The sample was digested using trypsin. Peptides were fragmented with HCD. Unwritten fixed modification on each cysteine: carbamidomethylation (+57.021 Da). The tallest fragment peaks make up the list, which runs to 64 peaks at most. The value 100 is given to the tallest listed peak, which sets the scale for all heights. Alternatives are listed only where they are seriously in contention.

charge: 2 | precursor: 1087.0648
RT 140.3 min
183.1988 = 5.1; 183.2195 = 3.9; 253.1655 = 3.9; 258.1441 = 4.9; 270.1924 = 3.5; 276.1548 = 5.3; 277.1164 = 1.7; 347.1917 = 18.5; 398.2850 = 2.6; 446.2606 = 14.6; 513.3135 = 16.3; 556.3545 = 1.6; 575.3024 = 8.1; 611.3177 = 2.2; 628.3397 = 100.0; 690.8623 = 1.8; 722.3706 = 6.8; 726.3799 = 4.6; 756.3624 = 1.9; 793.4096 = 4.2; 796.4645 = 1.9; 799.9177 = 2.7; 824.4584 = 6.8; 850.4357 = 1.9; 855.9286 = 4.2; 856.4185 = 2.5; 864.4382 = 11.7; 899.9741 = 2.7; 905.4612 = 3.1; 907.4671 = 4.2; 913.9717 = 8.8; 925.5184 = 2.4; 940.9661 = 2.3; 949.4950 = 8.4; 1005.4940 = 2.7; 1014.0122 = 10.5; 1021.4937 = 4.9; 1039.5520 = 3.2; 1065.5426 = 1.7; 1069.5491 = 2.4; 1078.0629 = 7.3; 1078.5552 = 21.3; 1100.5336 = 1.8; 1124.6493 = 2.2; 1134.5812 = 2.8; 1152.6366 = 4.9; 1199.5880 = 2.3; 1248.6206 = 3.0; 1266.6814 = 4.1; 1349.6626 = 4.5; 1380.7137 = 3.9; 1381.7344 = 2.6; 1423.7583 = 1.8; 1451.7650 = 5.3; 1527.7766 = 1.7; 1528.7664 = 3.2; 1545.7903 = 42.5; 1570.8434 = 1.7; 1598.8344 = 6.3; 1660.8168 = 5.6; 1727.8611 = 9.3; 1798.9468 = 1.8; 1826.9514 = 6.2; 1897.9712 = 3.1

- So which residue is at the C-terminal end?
  Lysine, symbol K.

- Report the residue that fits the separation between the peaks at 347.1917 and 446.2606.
  Gap: 99.0689 | Match: valine (V) | Residue mass: 99.0684

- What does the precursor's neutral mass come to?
  Using (m/z − 1.00728) × 2, the mass is 2172.115 Da.

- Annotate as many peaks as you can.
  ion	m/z
b2-NH3	253.1655
y2-H2O	258.1441
b2	270.1924
y2	276.1548
internal FE	277.1164
y3	347.1917
b3	398.2850
y4	446.2606
b4	513.3135
y5	575.3024
b5-NH3	611.3177
b5	628.3397
b12²⁺	690.8623
y6	722.3706
b13²⁺	726.3799
y7	793.4096
a7	796.4645
b14²⁺	799.9177
b7	824.4584
b15-NH3²⁺	855.9286
b15²⁺	864.4382
b16-NH3²⁺	905.4612
b16²⁺	913.9717
b8	925.5184
b17²⁺	949.4950
b18-NH3²⁺	1005.4940
b18²⁺	1014.0122
y9	1021.4937
b9	1039.5520
precursor-H2O²⁺	1078.0629
precursor-NH3²⁺	1078.5552
y10	1134.5812
b10	1152.6366
y11	1248.6206
b11	1266.6814
y12	1349.6626
b12	1380.7137
a13	1423.7583
b13	1451.7650
y14-H2O	1527.7766
y14-NH3	1528.7664
y14	1545.7903
b14	1598.8344
y15	1660.8168
b15	1727.8611
a16	1798.9468
b16	1826.9514
b17	1897.9712

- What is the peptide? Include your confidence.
  LRKDDPVTNLNNAFEVAEK [0.99]

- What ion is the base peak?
  The peak at m/z 628.3397 belongs to b5, i.e. the first 5 residues (LRKDD), charge 1+.